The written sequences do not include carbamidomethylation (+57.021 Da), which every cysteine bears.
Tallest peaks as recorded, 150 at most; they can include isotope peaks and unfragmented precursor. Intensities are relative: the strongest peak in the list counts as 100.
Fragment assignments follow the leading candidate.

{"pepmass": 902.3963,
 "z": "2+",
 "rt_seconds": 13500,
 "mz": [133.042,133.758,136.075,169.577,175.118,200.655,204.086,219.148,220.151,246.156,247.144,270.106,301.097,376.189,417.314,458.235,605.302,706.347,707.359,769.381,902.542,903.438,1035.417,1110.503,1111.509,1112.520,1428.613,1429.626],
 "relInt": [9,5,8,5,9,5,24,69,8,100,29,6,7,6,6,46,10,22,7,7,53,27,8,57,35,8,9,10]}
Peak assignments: 175.118 (y1 +R); 246.156 (y2 +A); 458.235 (y4 +PD); 605.302 (y5 +F); 706.347 (y6 +T); 1110.503 (y9 +PFC); 1428.613 (y12 +GTC); 247.144 (b2 +FV); 376.189 (b3 +E); 219.148 (a2); 133.042 (C(cam) immonium); 220.151 (a2 isotope); 1111.509 (y9 isotope); 1112.520 (y9 2nd isotope); 1429.626 (y12 isotope)
Possible identities:
1) FVEGTCPFCTFPDAR, 0.99
Formula: C80H114N20O24S2
Share of listed intensity explained: 72%
From protein: Methionine--tRNA ligase, cytoplasmic (TRIADDRAFT_31114, B3S8S1)
Precursor neutral mass: 1802.778 Da

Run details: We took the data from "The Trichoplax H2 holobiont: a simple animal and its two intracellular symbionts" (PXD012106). Biological source: Trichoplax sp. H2. The sample: material: whole animals. Proteins were cut into peptides with trypsin. Note that the data were acquired on Q Exactive with HCD fragmentation.